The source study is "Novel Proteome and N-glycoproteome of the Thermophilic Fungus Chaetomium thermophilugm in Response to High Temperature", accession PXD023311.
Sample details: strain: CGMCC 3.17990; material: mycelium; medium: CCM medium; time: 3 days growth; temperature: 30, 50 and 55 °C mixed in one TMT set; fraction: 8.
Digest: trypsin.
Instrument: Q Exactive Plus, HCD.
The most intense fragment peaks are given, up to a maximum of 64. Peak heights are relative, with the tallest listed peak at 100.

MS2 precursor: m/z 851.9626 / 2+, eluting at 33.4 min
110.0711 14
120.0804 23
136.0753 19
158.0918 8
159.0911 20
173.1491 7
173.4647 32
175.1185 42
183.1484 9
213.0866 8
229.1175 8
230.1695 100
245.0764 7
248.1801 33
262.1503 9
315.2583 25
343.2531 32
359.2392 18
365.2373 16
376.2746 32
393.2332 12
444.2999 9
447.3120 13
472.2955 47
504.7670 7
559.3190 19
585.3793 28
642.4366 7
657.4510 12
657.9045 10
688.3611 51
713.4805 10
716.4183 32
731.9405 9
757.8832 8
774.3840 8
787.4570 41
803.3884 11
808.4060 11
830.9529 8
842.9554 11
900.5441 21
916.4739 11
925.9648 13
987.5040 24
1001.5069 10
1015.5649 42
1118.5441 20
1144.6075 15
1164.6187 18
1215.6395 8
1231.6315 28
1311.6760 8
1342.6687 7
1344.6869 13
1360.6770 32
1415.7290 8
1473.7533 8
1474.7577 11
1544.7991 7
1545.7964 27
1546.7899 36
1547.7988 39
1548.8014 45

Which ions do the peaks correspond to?
158.0918 [y1-NH3] | 175.1185 [y1] | 229.1175 [int ID] | 230.1695 [tag ion] | 245.0764 [int DE] | 315.2583 [a1] | 343.2531 [b1] | 359.2392 [y3] | 444.2999 [a2] | 472.2955 [b2] | 559.3190 [y5] | 585.3793 [b3] | 688.3611 [y6] | 716.4183 [b4] | 787.4570 [b5] | 803.3884 [y7] | 842.9554 [precursor-H2O++] | 900.5441 [b6] | 916.4739 [y8] | 987.5040 [y9] | 1015.5649 [b7] | 1118.5441 [y10] | 1144.6075 [b8] | 1215.6395 [b9] | 1231.6315 [y11] | 1342.6687 [y12-H2O] | 1344.6869 [b10] | 1360.6770 [y12] | 1415.7290 [b11]

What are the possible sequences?
#1 (+229.16)-IELMAIDEAEALR [0.99]

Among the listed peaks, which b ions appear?
b1, b2, b3, b4, b5, b6, b7, b8, b9, b10 and b11.